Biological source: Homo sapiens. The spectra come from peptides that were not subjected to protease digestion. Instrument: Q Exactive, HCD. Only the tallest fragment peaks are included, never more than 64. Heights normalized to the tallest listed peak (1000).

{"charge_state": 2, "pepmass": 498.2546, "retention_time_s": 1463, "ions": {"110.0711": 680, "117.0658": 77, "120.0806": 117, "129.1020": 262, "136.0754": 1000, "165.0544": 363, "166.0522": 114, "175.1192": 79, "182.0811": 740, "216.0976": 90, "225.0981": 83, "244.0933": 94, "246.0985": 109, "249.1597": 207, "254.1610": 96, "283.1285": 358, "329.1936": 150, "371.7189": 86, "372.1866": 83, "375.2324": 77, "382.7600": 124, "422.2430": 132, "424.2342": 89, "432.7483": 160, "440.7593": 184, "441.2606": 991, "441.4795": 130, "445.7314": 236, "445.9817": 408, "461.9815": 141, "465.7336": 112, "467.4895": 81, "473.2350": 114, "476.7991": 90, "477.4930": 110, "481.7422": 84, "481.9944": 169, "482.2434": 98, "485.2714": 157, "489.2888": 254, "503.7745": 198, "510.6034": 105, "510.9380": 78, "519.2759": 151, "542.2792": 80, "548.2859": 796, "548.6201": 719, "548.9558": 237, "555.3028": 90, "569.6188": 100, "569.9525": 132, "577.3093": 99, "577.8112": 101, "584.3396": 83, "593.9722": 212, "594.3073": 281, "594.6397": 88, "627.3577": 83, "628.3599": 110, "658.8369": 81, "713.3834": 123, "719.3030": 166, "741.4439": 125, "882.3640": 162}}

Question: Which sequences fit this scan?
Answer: NEKIVETY
ID confidence: 0.99

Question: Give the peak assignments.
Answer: [(136.0754, "imm Y"), (182.0811, "y1"), (216.0976, "a2"), (244.0933, "b2"), (283.1285, "y2"), (372.1866, "b3"), (485.2714, "b4"), (584.3396, "b5"), (713.3834, "b6")]